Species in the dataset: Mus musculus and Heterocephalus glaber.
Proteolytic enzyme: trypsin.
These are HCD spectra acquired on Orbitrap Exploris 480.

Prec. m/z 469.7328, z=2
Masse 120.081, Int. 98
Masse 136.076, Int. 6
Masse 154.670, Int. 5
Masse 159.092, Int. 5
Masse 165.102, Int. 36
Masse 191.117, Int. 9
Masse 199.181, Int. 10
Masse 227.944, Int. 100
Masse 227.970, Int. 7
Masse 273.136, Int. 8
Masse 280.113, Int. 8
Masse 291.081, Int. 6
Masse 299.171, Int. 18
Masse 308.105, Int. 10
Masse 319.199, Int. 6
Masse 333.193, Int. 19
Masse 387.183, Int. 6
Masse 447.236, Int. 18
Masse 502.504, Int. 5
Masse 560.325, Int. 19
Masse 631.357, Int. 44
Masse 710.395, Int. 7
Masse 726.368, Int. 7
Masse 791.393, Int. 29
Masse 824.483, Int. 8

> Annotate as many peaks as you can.
333.193: y2
447.236: y3
560.325: y4
631.357: y5
791.393: y6
308.105: b2
280.113: a2
299.171: int(ALN)
120.081: imm(F)
159.092: imm(W)

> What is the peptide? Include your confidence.
FC(+57.02)ALNWK 99%

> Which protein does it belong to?
Regucalcin (Rgn, A0AAX6QAM2, Heterocephalus glaber), residues 79 to 85.

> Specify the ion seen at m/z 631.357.
m/z 631.357 is assigned as y5, that is, the last 5 residues (ALNWK), charge 1+.